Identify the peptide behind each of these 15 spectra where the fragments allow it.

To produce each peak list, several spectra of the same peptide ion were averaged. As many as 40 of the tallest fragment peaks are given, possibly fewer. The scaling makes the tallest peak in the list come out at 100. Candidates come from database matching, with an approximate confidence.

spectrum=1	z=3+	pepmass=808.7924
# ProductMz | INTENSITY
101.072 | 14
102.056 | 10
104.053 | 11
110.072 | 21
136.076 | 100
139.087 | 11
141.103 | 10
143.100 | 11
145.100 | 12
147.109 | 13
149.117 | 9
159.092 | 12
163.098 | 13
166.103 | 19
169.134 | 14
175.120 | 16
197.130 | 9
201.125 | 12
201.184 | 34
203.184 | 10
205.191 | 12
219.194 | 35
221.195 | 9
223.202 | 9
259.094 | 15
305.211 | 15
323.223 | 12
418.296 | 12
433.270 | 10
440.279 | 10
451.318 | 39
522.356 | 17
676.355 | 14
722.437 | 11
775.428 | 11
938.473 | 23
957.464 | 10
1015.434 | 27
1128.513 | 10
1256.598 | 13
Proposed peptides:
- (+304.21)-LVGDLSIGDQQMVEIAK(+304.21) (confidence 60%)
Ion assignments:
  101.072 immonium Q
  102.056 immonium E
  104.053 immonium M
  305.211 cleaved tag
  418.296 b1
  451.318 y1
  522.356 y2

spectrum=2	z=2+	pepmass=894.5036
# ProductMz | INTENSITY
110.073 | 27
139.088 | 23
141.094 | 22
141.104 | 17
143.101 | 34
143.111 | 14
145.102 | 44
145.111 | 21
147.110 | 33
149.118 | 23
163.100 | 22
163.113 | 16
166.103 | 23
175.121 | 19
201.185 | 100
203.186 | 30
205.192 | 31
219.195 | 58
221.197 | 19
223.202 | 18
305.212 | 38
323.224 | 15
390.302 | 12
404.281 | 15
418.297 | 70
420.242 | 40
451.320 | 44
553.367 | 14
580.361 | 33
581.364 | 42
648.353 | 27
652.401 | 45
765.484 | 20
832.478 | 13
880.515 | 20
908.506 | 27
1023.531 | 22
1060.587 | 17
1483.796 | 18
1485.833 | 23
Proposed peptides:
- (+304.21)-LYAIN(+0.98)GGVDEK(+304.21) (confidence 99%)
Matched intensity: 34%
Ion assignments:
  305.212 cleaved tag
  390.302 a1
  418.297 b1
  451.320 y1
  553.367 a2
  580.361 y2
  581.364 b2
  652.401 b3
  765.484 b4
  880.515 b5
  908.506 y6
  1023.531 y7

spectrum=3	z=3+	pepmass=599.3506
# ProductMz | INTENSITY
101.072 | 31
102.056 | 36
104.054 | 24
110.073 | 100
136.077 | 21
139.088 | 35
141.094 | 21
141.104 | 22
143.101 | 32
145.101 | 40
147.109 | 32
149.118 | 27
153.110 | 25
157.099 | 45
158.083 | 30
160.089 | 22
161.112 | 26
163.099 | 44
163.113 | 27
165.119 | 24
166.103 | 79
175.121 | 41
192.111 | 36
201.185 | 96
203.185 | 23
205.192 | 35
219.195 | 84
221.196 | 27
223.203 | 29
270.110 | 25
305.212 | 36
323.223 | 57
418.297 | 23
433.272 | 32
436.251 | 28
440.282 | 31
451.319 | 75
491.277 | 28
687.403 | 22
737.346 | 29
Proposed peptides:
- (+304.21)-QITQELEQAK(+304.21) (confidence 60%)
Ion assignments:
  101.072 immonium Q
  102.056 immonium E
  305.212 cleaved tag
  433.272 b1
  451.319 y1

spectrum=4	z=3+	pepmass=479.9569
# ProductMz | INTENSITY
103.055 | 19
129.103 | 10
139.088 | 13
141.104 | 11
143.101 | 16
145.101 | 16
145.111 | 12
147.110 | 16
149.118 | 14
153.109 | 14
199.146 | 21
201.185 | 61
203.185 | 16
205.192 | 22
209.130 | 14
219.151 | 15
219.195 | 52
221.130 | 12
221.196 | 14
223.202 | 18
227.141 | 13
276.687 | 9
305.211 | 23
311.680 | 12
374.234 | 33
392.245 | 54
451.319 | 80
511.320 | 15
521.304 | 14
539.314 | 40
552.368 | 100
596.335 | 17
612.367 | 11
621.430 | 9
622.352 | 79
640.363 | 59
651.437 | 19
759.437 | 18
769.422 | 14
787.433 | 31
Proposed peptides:
- (+304.21)-SFTFVTK(+304.21) (confidence 99%)
Matched intensity: 55%; Organism: Escherichia coli
Ion assignments:
  276.687 y2^2+
  305.211 cleaved tag
  392.245 b1
  451.319 y1
  511.320 a2
  521.304 b2-H2O
  539.314 b2
  552.368 y2
  612.367 a3
  622.352 b3-H2O
  640.363 b3
  651.437 y3
  759.437 a4
  769.422 b4-H2O
  787.433 b4

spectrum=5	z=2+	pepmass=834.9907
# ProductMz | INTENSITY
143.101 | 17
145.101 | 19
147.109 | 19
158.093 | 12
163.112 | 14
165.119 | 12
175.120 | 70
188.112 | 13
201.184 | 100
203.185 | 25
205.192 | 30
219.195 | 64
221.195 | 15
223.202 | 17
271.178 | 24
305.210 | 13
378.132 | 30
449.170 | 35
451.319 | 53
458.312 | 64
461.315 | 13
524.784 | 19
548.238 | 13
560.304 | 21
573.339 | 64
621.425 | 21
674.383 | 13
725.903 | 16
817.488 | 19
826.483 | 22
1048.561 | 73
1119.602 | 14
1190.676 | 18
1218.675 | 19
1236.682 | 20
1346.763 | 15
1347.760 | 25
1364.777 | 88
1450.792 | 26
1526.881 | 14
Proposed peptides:
- (+304.21)-RETLEDAVK(+304.21) (confidence 99%)
Matched intensity: 31%; Organism: Escherichia coli
Ion assignments:
  305.210 cleaved tag
  451.319 y1
  461.315 b1
  524.784 b6^2+
  560.304 b7^2+
  573.339 b2-NH3
  621.425 y3
  674.383 b3-NH3
  826.483 precursor-NH3^2+
  1048.561 b6
  1119.602 b7
  1190.676 a8
  1218.675 b8

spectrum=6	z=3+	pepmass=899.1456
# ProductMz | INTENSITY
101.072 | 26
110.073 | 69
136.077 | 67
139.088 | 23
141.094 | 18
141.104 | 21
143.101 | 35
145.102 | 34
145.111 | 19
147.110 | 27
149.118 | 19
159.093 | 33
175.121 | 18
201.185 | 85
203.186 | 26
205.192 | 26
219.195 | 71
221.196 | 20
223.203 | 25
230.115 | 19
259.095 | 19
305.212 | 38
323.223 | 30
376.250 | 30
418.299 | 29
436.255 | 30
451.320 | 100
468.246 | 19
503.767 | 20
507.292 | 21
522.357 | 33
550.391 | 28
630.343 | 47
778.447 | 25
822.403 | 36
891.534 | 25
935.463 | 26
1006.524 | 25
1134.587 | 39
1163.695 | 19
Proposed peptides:
- (+304.21)-MAITGIFFGSDTGNTENIAK(+304.21) (confidence 90%)
Matched intensity: 21%; Organism: Escherichia coli
Ion assignments:
  305.212 cleaved tag
  436.255 b1
  451.320 y1
  507.292 b2
  522.357 y2
  778.447 b5
  891.534 b6

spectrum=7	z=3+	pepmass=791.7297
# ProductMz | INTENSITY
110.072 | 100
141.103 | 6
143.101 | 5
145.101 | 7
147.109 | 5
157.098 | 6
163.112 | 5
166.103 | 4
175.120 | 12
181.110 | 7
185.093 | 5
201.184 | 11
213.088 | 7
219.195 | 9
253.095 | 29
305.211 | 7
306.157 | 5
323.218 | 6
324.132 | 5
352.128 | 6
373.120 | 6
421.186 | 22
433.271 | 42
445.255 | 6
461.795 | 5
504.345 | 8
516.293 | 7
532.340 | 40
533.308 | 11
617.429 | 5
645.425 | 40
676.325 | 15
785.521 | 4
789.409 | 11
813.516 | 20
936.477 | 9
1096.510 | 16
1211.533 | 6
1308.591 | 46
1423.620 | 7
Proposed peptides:
- (+304.21)-QVLPAHDPDC(+57.02)FLC(+57.02)AGNVR (confidence 99%)
Matched intensity: 86%; Organism: Escherichia coli
Ion assignments:
  110.072 immonium H
  175.120 y1
  185.093 int(DP-CO)
  213.088 int(DP)
  253.095 int(HD)
  305.211 cleaved tag
  306.157 int(PAH)
  324.132 int(AHD)
  373.120 int(PDC(+57.02))
  421.186 int(PAHD)
  433.271 b1
  445.255 y4
  504.345 a2
  516.293 y5
  532.340 b2
  533.308 b7^2+
  617.429 a3
  645.425 b3
  676.325 y6
  785.521 a5
  789.409 y7
  813.516 b5
  936.477 y8
  1096.510 y9
  1211.533 y10
  1308.591 y11
  1423.620 y12

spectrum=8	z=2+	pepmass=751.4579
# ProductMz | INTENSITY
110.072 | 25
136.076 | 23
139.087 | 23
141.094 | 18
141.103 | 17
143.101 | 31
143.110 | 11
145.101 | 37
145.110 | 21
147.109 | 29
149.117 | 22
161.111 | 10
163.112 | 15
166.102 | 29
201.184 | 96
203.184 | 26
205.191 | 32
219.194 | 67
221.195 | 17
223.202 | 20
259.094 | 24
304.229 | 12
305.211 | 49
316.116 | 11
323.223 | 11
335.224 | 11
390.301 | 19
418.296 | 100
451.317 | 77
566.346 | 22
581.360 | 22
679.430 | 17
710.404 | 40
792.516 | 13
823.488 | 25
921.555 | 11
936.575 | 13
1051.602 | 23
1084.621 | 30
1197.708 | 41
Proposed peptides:
- (+304.21)-IYELLDK(+304.21) (confidence 99%)
Matched intensity: 43%; Organism: Escherichia coli
Ion assignments:
  136.076 immonium Y
  305.211 cleaved tag
  390.301 a1
  418.296 b1
  451.317 y1
  566.346 y2
  581.360 b2
  679.430 y3
  710.404 b3
  792.516 y4
  823.488 b4
  921.555 y5
  936.575 b5
  1051.602 b6
  1084.621 y6

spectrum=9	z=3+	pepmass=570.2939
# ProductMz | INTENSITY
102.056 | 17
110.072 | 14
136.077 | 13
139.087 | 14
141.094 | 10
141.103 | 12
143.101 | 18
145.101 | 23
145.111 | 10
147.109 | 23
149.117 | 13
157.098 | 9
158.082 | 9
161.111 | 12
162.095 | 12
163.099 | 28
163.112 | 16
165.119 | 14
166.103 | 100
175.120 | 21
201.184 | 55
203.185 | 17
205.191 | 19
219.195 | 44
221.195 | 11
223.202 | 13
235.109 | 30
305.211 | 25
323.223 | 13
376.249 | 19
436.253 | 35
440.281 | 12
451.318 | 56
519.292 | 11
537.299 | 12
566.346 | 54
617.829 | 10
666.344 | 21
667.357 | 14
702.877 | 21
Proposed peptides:
- (+304.21)-MTETGGN(+0.98)FDK(+304.21) (confidence 99%)
Matched intensity: 28%; Organism: Escherichia coli
Ion assignments:
  102.056 immonium E
  305.211 cleaved tag
  436.253 b1
  451.318 y1
  519.292 b2-H2O
  537.299 b2
  566.346 y2
  666.344 b3
  667.357 b3 isotope

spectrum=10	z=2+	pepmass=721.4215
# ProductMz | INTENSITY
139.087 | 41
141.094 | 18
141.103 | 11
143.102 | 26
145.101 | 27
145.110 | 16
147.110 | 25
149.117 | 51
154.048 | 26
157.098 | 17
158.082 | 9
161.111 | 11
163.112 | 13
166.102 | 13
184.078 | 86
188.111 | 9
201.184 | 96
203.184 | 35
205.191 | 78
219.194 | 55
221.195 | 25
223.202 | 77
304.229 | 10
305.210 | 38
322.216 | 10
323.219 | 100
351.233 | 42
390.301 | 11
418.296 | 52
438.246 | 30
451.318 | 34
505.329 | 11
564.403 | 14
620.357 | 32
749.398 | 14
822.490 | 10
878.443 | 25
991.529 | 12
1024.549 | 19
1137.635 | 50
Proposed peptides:
- (+304.21)-LSDEELK(+304.21) (confidence 99%)
Matched intensity: 21%; Organism: Escherichia coli
Ion assignments:
  305.210 cleaved tag
  390.301 a1
  418.296 b1
  451.318 y1
  505.329 b2
  564.403 y2
  620.357 b3
  749.398 b4
  822.490 y4
  878.443 b5
  991.529 b6
  1024.549 y6

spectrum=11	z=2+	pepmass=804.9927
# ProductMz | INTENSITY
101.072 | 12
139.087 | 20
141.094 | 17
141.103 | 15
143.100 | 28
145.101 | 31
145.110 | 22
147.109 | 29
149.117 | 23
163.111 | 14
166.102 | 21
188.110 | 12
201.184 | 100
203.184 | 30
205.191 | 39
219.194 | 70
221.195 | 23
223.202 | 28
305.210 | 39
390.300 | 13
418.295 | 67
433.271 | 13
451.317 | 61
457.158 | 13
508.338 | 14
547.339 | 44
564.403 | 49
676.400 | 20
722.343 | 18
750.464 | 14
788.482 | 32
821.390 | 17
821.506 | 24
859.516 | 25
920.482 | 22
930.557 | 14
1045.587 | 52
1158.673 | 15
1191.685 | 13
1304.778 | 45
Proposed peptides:
- (+304.21)-LEQIAADIK(+304.21) (confidence 99%)
Matched intensity: 41%; Organism: Escherichia coli
Ion assignments:
  101.072 immonium Q
  305.210 cleaved tag
  390.300 a1
  418.295 b1
  451.317 y1
  547.339 b2
  564.403 y2
  750.464 y4
  788.482 b4
  821.506 y5
  859.516 b5
  930.557 b6
  1045.587 b7
  1158.673 b8
  1191.685 y8

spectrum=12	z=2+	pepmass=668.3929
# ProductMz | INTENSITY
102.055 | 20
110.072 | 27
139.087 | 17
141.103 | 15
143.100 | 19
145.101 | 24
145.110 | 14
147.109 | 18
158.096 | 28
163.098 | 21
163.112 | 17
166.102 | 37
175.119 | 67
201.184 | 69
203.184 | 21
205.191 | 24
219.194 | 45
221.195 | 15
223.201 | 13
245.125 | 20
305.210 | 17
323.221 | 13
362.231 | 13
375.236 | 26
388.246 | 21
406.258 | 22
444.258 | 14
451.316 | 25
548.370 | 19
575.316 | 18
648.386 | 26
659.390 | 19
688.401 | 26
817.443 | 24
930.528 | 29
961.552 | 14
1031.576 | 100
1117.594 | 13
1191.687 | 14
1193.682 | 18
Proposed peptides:
- (+304.21)-TLEIAEISR (confidence 99%)
Matched intensity: 33%; Organism: Escherichia coli
Ion assignments:
  102.055 immonium E
  175.119 y1
  245.125 y2-NH3
  305.210 cleaved tag
  375.236 y3
  406.258 b1
  575.316 y5
  648.386 b3
  659.390 precursor-H2O^2+
  688.401 y6
  817.443 y7
  930.528 y8
  961.552 b6

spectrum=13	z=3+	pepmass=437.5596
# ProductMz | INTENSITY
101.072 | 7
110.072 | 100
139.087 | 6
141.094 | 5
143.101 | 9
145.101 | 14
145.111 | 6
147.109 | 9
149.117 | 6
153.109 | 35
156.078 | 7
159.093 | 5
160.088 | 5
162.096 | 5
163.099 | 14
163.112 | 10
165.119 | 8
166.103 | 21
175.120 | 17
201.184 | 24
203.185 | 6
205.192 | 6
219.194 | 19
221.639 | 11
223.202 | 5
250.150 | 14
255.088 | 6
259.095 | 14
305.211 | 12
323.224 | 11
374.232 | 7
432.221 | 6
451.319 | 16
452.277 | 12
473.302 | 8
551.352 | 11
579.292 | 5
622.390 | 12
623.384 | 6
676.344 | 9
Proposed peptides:
- (+304.21)-SQDPFQER (confidence 90%)
Matched intensity: 11%; Organism: Escherichia coli
Ion assignments:
  101.072 immonium Q
  175.120 y1
  305.211 cleaved tag
  432.221 y3
  579.292 y4
  676.344 y5

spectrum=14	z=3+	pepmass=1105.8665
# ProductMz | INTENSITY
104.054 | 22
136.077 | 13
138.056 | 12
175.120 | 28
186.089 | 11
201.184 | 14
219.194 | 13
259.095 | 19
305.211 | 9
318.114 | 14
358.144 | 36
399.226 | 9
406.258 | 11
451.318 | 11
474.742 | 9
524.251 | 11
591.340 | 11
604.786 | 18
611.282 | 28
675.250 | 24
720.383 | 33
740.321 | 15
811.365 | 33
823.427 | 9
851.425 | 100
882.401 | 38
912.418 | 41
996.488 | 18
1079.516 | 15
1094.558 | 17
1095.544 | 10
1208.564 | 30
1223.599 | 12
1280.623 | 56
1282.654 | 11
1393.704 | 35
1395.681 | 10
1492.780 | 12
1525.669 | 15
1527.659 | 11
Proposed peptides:
- (+304.21)-TGQEMPMEMADLNAVLGEVIAAESGYER (confidence 99%)
Matched intensity: 78%; Organism: Escherichia coli
Ion assignments:
  104.054 immonium M
  136.077 immonium Y
  175.120 y1
  186.089 int(GQ)
  305.211 cleaved tag
  318.114 int(MAD)
  358.144 int(EMP)
  399.226 int(VLGE)
  406.258 b1
  524.251 y4
  591.340 b3
  611.282 y5
  675.250 int(PMEMAD)
  720.383 b4
  740.321 y6
  811.365 y7
  823.427 a5
  851.425 b5
  882.401 y8
  1079.516 b7
  1094.558 y10
  1095.544 y10 isotope
  1208.564 b8
  1223.599 y11
  1280.623 y12
  1393.704 y13
  1492.780 y14
  1525.669 b11

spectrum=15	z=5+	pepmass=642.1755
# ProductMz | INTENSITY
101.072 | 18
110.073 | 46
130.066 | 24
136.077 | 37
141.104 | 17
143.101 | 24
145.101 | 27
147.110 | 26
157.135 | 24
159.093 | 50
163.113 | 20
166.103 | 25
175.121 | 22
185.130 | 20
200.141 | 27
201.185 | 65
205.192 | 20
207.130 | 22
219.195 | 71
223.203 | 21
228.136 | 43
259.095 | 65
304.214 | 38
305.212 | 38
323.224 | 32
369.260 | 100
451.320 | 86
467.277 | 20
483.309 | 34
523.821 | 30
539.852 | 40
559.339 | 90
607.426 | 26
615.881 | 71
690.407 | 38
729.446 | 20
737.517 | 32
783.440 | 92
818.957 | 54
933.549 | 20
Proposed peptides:
- (+304.21)-K(+304.21)PMLWDADALNLLAINPDK(+304.21)R (confidence 99%)
Matched intensity: 59%; Organism: Escherichia coli
Ion assignments:
  157.135 int(AL-CO)
  159.093 immonium W
  175.121 y1
  185.130 int(AL)
  200.141 int(LN-CO)
  228.136 int(LN)
  304.214 y2^2+
  305.212 cleaved tag
  369.260 b1^2+
  467.277 y5^2+
  483.309 b3^2+
  523.821 y6^2+
  539.852 b4^2+
  559.339 y7^2+
  607.426 y2
  615.881 y8^2+
  690.407 b6^2+
  729.446 y10^2+
  737.517 b1
  783.440 b8^2+
  818.957 b9^2+
  933.549 y5

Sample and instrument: Sample species: Escherichia coli. Fragmentation used: HCD.